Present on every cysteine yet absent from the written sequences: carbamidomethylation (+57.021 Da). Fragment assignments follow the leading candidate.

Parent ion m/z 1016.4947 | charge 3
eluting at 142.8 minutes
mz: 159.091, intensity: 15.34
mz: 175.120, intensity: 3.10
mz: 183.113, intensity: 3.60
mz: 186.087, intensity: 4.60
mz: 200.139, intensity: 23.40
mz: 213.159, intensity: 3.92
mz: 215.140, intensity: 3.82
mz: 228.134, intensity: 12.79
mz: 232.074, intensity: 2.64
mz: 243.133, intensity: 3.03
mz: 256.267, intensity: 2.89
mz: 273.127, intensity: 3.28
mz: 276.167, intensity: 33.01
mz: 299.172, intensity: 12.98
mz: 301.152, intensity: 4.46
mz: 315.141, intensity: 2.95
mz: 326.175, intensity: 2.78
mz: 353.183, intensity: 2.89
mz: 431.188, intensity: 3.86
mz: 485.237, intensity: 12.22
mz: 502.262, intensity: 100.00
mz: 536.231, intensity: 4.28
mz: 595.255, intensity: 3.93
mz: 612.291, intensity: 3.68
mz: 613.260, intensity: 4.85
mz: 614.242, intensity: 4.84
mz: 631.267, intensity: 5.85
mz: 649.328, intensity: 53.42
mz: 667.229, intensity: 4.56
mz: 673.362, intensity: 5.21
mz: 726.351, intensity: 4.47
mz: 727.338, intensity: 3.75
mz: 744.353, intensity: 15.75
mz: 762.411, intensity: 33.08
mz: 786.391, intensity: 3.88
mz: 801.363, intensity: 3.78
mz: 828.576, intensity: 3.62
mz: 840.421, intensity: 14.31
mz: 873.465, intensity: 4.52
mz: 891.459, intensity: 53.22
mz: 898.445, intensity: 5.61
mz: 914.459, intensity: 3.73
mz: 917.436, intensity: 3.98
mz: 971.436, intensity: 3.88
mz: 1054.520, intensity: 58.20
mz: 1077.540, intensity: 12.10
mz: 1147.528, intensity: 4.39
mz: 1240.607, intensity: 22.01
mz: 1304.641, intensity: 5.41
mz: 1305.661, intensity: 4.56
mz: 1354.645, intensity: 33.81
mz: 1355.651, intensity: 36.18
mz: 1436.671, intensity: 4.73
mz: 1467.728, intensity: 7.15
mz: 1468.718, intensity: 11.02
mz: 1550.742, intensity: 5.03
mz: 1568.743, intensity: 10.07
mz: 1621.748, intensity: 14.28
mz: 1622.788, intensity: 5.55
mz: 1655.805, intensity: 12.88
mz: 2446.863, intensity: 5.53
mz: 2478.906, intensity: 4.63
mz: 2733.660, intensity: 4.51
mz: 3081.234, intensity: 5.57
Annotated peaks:
| m/z | ion |
|---|---|
| 159.091 | immonium W |
| 175.120 | y(1) |
| 186.087 | b(2) |
| 200.139 | internal-LN-CO |
| 215.140 | internal-TL |
| 228.134 | internal-LN |
| 243.133 | internal-EI |
| 276.167 | y(2) |
| 431.188 | b(5) |
| 485.237 | y(4)-NH3 |
| 502.262 | y(4) |
| 612.291 | y(9)-NH3^2+ |
| 613.260 | b(7)-H2O |
| 614.242 | b(7)-NH3 |
| 631.267 | b(7) |
| 649.328 | y(5) |
| 744.353 | b(8) |
| 762.411 | y(6) |
| 891.459 | y(7) |
| 914.459 | b(10) |
| 1054.520 | y(8) |
| 1147.528 | b(12)-NH3 |
| 1240.607 | y(9) |
| 1354.645 | y(10) |
| 1355.651 | y(10) isotope |
| 1467.728 | y(11) |
| 1655.805 | y(13) |
First choice: ANSSAAEILGYSDLSTLNWYELFPETR, very high, 99%
PTMs: none; Molecular formula: C137H203N33O46; Calculated mass: 3046.4560 Da; Error: +2.1 ppm; Matched intensity: 73%; Cleavages seen: 16 of 26; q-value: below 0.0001

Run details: Sample details: organism: Bdellovibrio bacteriovorus; material: cells; extract: whole cell extract; method: Q Exactive, HCD, 120 min gradient. Proteins were subjected to digestion with trypsin. Peptides were fragmented with HCD.